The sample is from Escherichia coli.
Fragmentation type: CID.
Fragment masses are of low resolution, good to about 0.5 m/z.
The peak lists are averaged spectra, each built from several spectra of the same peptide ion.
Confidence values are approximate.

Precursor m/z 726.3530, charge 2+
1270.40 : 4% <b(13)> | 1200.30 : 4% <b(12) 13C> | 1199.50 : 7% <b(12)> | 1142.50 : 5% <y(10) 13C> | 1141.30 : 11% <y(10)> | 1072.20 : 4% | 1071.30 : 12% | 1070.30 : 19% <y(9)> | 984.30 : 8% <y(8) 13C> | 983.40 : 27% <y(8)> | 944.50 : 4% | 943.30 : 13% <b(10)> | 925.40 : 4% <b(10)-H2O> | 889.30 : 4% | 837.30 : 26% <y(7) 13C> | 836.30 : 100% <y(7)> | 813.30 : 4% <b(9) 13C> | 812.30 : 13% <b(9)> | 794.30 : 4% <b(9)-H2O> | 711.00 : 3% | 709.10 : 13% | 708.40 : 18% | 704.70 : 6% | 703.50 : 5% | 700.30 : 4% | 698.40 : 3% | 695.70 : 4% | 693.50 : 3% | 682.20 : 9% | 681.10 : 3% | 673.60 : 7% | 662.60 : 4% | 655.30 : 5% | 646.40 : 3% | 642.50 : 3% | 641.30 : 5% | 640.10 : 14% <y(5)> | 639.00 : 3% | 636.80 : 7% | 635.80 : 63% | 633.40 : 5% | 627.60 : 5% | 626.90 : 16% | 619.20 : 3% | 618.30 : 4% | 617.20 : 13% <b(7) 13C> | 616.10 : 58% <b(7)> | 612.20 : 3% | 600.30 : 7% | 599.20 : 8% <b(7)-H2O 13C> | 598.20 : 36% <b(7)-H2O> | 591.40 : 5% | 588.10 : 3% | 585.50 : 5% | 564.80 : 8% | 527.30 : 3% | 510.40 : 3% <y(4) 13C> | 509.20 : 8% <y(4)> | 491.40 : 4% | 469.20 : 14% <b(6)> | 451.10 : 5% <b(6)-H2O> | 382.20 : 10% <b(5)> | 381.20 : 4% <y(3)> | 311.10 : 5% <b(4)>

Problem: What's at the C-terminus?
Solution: Y, tyrosine.

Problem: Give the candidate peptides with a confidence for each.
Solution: AAPAASFPVMQQAY [99%]

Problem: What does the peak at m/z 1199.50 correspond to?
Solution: m/z 1199.50 is identified as b(12), representing the first 12 residues (AAPAASFPVMQQ), charge 1+.

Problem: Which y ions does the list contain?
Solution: y3, y4, y5, y7, y8, y9 and y10.

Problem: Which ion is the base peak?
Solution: m/z 836.30 represents y(7), namely the last 7 residues (PVMQQAY), charge 1+.